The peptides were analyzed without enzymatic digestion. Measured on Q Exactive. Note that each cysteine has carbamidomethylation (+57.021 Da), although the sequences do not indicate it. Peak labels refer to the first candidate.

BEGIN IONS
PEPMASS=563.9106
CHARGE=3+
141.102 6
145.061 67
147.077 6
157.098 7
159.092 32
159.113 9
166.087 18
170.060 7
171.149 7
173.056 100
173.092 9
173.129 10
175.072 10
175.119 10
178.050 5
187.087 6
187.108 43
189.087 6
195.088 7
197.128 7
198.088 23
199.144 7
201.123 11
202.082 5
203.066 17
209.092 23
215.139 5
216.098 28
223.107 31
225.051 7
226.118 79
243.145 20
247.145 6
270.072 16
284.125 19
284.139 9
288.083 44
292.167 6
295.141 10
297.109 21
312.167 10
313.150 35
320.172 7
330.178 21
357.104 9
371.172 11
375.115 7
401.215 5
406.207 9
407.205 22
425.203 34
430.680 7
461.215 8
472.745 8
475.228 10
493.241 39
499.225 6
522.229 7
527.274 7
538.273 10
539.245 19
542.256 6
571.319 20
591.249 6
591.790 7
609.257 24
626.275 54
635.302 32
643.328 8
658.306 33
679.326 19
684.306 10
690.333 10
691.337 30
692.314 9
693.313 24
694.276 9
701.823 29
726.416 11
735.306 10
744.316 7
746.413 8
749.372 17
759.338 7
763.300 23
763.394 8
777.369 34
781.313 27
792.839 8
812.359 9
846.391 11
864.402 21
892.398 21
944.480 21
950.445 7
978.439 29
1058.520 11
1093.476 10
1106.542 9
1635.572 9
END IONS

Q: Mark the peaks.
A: 297.109 [y2 +YD]; 425.203 [y3 +K]; 539.245 [y4 +N]; 626.275 [y5 +S]; 812.359 [y6 +W]; 658.306 [y10²⁺]; 701.823 [y11²⁺ +S]; 759.338 [y12²⁺ +D]; 173.056 [b2 +DG]; 288.083 [b3 +D]; 375.115 [b4 +S]; 694.276 [b6 +YR]; 781.313 [b7 +S]; 609.257 [y5-NH3]; 978.439 [y8-H2O]; 693.313 [y11-NH3²⁺]; 270.072 [b3-H2O]; 357.104 [b4-H2O]; 763.300 [b7-H2O]; 430.680 [b8-H2O²⁺]; 145.061 [a2]; 312.167 [int(SNK-H2O)]; 330.178 [int(SNK)]; 371.172 [int(SPW)]; 406.207 [int(NKY)]; 407.205 [int(SYR)]; 493.241 [int(SNKY)]; 522.229 [int(DSYR)]; 527.274 [int(RSPW)]; 159.092 [imm. W]

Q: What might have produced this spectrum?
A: {"DGDSYRSPWSNKYD": "near certain, 99%"}

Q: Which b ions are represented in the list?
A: b2, b3, b4, b6 and b7.

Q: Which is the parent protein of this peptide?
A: F-actin-capping protein subunit beta (Capzb, P47757, Mus musculus), residues 67 to 80.

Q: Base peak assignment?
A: The signal at m/z 173.056 is annotated b2: the first 2 residues (DG), charge 1+.

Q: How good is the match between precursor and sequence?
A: Calculated m/z: 563.9095; error: +1.9 ppm.